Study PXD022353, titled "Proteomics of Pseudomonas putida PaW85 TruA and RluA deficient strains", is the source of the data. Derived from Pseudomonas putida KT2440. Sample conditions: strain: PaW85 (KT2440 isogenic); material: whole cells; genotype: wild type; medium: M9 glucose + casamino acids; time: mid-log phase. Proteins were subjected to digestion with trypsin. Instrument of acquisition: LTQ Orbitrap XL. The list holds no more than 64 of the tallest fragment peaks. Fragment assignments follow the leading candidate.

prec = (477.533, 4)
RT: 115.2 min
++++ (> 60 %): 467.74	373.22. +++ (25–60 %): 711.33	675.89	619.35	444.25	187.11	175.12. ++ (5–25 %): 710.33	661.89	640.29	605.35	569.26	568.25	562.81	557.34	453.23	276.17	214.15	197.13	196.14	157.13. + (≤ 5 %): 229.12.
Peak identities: 175.12 y1, 187.11 y3++, 229.12 b2, 276.17 y2, 373.22 y3, 444.25 y4, 557.34 y5, 562.81 b10++, 619.35 b11++, 675.89 b12++
Peptide: IDVSKREPQALILAPTR, 99%
Calculated mass: 1906.1000 Da
Backbone bonds with an ion: 8 of 16
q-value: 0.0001